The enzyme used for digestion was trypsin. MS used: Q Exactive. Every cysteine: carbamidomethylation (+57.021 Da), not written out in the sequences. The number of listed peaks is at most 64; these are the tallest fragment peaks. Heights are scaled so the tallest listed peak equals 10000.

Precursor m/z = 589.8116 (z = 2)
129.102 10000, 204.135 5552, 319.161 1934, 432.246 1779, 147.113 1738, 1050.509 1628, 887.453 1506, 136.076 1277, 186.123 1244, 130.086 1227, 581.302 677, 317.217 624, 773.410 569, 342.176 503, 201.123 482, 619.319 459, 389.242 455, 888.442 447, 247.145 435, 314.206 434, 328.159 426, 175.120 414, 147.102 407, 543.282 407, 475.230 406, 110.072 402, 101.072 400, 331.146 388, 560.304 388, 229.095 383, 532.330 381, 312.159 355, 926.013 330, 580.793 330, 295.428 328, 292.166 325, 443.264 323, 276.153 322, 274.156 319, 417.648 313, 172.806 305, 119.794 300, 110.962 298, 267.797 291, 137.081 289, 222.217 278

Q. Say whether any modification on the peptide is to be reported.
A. None.

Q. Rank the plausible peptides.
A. KYNNVQLDGK (confidence 99%)

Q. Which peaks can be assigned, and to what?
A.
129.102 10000 y1-H2O, 204.135 5552 y2, 319.161 1934 y3, 432.246 1779 y4, 147.113 1738 y1, 1050.509 1628 y9, 887.453 1506 y8, 136.076 1277 imm(Y), 186.123 1244 y2-H2O, 130.086 1227 y1-NH3, 581.302 677 parent-NH3++, 317.217 624 ?, 773.410 569 y7, 342.176 503 int(NVQ), 201.123 482 ?, 619.319 459 b5, 389.242 455 ?, 888.442 447 ?, 247.145 435 ?, 314.206 434 ?, 328.159 426 int(NNV), 175.120 414 ?, 147.102 407 ?, 543.282 407 y5-NH3, 475.230 406 ?, 110.072 402 ?, 101.072 400 imm(Q), 331.146 388 ?, 560.304 388 y5, 229.095 383 ?, 532.330 381 ?, 312.159 355 ?, 926.013 330 ?, 580.793 330 ?, 295.428 328 ?, 292.166 325 b2, 443.264 323 ?, 276.153 322 ?, 274.156 319 b2-H2O, 417.648 313 ?, 172.806 305 ?, 119.794 300 ?, 110.962 298 ?, 267.797 291 ?, 137.081 289 imm(Y) iso1, 222.217 278 ?

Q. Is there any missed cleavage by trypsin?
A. 1, on the C-terminal side of K1.

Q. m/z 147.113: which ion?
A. That peak, m/z 147.113, is y1: the last residue (K), charge 1+.

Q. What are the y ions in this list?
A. y1, y2, y3, y4, y5, y7, y8 and y9.